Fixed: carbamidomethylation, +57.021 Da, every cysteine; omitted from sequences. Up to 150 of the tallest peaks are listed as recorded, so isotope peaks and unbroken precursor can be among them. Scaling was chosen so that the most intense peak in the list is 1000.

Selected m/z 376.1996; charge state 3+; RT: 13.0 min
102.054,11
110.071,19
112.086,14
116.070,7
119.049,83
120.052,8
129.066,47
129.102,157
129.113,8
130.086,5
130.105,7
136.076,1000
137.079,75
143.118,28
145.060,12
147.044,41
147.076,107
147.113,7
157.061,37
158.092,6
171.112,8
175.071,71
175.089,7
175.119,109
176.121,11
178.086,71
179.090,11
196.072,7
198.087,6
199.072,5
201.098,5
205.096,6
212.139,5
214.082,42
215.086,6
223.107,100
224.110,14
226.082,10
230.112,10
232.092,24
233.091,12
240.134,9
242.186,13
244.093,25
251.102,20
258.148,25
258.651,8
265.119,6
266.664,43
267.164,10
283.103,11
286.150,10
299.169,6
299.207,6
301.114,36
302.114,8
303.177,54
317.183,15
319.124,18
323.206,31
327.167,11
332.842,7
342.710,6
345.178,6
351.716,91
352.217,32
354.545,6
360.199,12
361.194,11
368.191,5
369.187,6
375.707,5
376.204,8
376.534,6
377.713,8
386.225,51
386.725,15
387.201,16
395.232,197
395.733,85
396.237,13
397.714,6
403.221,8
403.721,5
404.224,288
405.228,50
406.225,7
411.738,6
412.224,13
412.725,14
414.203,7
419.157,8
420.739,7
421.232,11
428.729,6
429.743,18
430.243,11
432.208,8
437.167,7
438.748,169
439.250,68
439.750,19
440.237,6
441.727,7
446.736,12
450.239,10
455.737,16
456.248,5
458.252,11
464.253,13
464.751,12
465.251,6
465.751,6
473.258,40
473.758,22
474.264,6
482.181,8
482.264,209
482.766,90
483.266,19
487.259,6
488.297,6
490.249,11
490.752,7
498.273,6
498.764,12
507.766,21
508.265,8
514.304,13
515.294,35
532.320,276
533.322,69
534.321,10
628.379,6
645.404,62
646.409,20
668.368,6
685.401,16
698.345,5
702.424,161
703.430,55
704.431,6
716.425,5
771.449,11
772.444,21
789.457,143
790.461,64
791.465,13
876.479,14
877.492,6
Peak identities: y1 +R at 175.119; y2 +Q at 303.177; y3 +T at 404.224; y4 +K at 532.320; y4(2+) at 266.664; y5 +L at 645.404; y5(2+) at 323.206; y6 +G at 702.424; y6(2+) at 351.716; y7 +S at 789.457; y7(2+) at 395.232; y8(2+) +S at 438.748; y9(2+) +S at 482.264; b2 +YS at 251.102; y1-NH3 at 158.092; y2-NH3 at 286.150; y3-NH3 at 387.201; y4-H2O at 514.304; y4-NH3 at 515.294; y4-NH3(2+) at 258.148; y5-NH3 at 628.379; y6-NH3 at 685.401; y6-H2O(2+) at 342.710; y7-H2O at 771.449; y7-H2O(2+) at 386.225; y8-H2O(2+) at 429.743; y9-H2O(2+) at 473.258; b2-H2O at 233.091; a2 at 223.107; internal-GL-CO at 143.118; internal-SG at 145.060; internal-SS-CO at 147.076; internal-SS-H2O at 157.061; internal-GL at 171.112; internal-SS at 175.071; internal-SSG-H2O at 214.082; internal-TQ at 230.112; internal-SSG at 232.092; internal-LK at 242.186; internal-GLK at 299.207; internal-SSSG at 319.124; internal-SSGL at 345.178; imm R-NH3 at 112.086; imm R at 129.113; imm Y at 136.076; imm Y isotope at 137.079; y1 isotope at 176.121; internal-SSG-H2O isotope at 215.086; a2 isotope at 224.110; y4-NH3(2+) isotope at 258.651; y4(2+) isotope at 267.164; y6(2+) isotope at 352.217; y7-H2O(2+) isotope at 386.725; y7(2+) isotope at 395.733; y7(2+) 2nd isotope at 396.237; y3 isotope at 405.228; y8-H2O(2+) isotope at 430.243; y8(2+) isotope at 439.250; y8(2+) 2nd isotope at 439.750; y9-H2O(2+) isotope at 473.758; y9-H2O(2+) 2nd isotope at 474.264; y9(2+) isotope at 482.766; y9(2+) 2nd isotope at 483.266; y4 isotope at 533.322; y4 2nd isotope at 534.321; y5 isotope at 646.409; y6 isotope at 703.430; y6 2nd isotope at 704.431; y7 isotope at 790.461; y7 2nd isotope at 791.465
Best candidate: YSSSGLKTQR
Confidence: very strong
PTMs: none; Formula: C47H79N15O17; Calculated monoisotopic mass: 1125.5778 Da; Mass error: -0.8 ppm; Backbone bonds with an ion: 9 of 9; Precursor neutral mass: 1125.577 Da; Residues whose order the peaks leave open: none

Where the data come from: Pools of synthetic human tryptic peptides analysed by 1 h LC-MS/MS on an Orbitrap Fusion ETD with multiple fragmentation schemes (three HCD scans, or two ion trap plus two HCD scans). Conditions of this sample: run type: standard. Note that fragmentation was by HCD. Origin: chemical peptide synthesis.